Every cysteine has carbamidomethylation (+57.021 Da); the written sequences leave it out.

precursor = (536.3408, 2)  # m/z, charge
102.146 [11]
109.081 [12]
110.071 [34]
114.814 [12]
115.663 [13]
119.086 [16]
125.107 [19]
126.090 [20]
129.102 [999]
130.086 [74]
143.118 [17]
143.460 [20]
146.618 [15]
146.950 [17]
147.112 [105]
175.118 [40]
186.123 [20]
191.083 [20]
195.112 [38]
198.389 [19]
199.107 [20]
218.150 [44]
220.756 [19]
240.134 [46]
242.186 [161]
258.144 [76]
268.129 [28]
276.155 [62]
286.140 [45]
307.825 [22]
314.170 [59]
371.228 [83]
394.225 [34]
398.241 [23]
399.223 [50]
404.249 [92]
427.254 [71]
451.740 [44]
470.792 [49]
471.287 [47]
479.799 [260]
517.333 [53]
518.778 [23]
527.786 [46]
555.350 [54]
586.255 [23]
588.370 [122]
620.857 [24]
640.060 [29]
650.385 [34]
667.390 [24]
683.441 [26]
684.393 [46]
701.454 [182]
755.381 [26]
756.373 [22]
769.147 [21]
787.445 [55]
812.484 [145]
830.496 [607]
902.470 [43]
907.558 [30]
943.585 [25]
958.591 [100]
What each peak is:
y1 147.112
y2 276.155
y3 404.249
y4 517.333
y5 588.370
y6 701.454
y7 830.496
y8 958.591
y8++ 479.799
b2 242.186
b3 371.228
b5 555.350
y1-H2O 129.102
y1-NH3 130.086
y2-H2O 258.144
y6-H2O 683.441
y7-H2O 812.484
y8-H2O++ 470.792
y8-NH3++ 471.287
b8-H2O 907.558
internal ELA 314.170
internal ELAL 427.254
Proposed peptide: IKELALKEK
Reliability: 99%
Lower-ranked matches: none close
Mass error: -2.7 ppm | Share of listed intensity explained: 75% | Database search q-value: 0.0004 | Source protein: PpiC-type peptidyl-prolyl cis-trans isomerase (Fjoh_1949, A5FII5) | Protein positions: 431-439 | Protein's organism: Flavobacterium johnsoniae

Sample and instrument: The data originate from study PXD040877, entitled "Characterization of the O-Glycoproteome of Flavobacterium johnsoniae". The sample comes from Flavobacterium johnsoniae UW101. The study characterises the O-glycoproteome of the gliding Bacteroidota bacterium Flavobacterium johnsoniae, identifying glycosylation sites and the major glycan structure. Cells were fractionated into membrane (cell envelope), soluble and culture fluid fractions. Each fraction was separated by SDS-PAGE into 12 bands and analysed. Sample conditions: strain: UW101; extract: SDS-PAGE gel bands, trypsin digest. The peptides result from digestion with trypsin. Instrument | Orbitrap Fusion Lumos.